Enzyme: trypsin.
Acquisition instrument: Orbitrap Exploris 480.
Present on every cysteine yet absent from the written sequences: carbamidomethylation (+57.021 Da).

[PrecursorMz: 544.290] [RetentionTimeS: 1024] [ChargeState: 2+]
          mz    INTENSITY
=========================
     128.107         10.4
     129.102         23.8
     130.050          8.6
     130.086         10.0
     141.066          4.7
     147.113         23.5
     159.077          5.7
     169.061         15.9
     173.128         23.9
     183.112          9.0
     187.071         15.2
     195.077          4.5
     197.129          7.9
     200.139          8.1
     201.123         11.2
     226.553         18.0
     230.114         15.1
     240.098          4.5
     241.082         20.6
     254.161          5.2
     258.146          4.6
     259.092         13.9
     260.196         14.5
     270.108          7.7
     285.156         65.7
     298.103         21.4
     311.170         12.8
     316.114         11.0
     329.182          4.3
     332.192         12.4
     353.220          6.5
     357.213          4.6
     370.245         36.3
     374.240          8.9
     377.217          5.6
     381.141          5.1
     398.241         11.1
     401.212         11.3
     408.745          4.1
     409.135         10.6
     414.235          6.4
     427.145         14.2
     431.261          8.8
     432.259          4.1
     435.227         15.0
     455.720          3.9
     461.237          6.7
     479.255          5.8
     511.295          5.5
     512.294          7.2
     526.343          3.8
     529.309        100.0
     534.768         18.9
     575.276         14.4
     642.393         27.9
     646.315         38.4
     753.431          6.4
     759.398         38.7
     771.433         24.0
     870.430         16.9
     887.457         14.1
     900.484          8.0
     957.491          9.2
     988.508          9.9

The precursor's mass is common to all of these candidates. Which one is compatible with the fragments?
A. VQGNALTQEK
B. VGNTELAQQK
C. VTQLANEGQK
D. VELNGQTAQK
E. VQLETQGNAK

C, peptide VTQLANEGQK. For the b and y ions, the match counts are 3 for A, 2 for B, 10 for C, 2 for D and 4 for E.

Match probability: 99%
Fragment matches:
  147.113 y1
  332.192 y3
  461.237 y4
  575.276 y5
  646.315 y6
  759.398 y7
  887.457 y8
  988.508 y9
  201.123 b2
  329.182 b3
  129.102 y1-H2O
  130.086 y1-NH3
  258.146 y2-NH3
  870.430 y8-NH3
  435.227 y8-H2O++
  183.112 b2-H2O
  311.170 b3-H2O
  173.128 a2
  414.235 TQLA internal
Probably mixed in: EGEELPREK, 2+, precursor 543.77. Ions: b2 187.071, b3 316.114, y3 432.259, y4 529.309, y5 642.393, y6 771.433, y7 900.484